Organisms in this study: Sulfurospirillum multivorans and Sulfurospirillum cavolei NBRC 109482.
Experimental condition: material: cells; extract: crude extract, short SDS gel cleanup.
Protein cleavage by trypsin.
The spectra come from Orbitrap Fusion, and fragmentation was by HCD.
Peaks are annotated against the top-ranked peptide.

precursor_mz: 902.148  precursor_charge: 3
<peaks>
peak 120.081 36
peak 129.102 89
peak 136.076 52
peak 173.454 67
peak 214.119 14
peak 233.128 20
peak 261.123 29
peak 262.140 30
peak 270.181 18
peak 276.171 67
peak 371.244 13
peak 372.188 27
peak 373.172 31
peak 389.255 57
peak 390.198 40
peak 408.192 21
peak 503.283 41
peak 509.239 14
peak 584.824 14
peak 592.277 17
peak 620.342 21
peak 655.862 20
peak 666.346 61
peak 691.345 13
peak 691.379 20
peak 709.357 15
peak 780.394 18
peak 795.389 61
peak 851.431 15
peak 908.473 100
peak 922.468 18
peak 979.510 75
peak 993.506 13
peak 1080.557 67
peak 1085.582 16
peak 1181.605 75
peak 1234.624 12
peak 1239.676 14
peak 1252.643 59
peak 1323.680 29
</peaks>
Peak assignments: y2 +DK at 262.140, y3 +Q at 390.198, y4 +I at 503.283, y5 +Y at 666.346, y6 +E at 795.389, y7 +I at 908.473, y8 +A at 979.510, y9 +T at 1080.557, y10 +T at 1181.605, y11 +A at 1252.643, y12 +A at 1323.680, b2 +FK at 276.171, b3 +I at 389.255, b10 2+ at 584.824, b11 +A at 1239.676, b11 2+ at 620.342, b12 2+ +A at 655.862, b13 2+ +A at 691.379, y1-H2O at 129.102, y3-H2O at 372.188, y3-NH3 at 373.172, y11-H2O at 1234.624, b3-H2O at 371.244, internal AAA at 214.119, internal PY-CO at 233.128, internal PY at 261.123, internal PYF at 408.192, internal PYFT at 509.239, internal PYFTTV at 709.357, immonium F at 120.081, immonium Y at 136.076
Leading candidate: FKIPYFTTVAAAAAATTAIEYIQDK (confidence 99%)
Mods: none; Chemical formula: C127H194N28O37; Calculated mass: 2703.4160 Da; Bond coverage: 16 of 24; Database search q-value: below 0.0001; Protein's organism: Sulfurospirillum multivorans; Precursor neutral mass: 2703.422 Da